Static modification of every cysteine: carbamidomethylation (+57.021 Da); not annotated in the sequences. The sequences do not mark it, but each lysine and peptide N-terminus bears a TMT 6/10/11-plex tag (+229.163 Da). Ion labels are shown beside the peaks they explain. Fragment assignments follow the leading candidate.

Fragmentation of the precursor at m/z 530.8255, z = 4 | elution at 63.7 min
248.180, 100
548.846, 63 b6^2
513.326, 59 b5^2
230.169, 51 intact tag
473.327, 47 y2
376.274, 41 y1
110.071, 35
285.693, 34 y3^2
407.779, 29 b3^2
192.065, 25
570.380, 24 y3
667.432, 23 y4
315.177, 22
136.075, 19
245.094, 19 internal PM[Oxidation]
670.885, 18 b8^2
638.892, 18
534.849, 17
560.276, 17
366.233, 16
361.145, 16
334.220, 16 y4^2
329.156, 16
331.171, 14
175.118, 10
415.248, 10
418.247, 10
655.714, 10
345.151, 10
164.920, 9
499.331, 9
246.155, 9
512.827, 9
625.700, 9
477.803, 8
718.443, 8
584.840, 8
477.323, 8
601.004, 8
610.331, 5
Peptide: LKNPNAPM[Oxidation]LPPPK - 99%
Molecular formula: C89[13C]12H169N20[15N]3O23S
Precursor mass error: -3.2 ppm
Protein match: U2 snRNP-associated SURP motif-containing protein (U2surp, Q6NV83)
Location: 391-403
Organism: Mus musculus
Order not shown by the fragments: L1-N3, P4-N5, P7-M8

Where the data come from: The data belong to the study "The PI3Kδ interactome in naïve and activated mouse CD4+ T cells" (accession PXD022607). The sample was taken from Mus musculus. Proteins were subjected to digestion with trypsin. Instrument: Q Exactive Plus, HCD.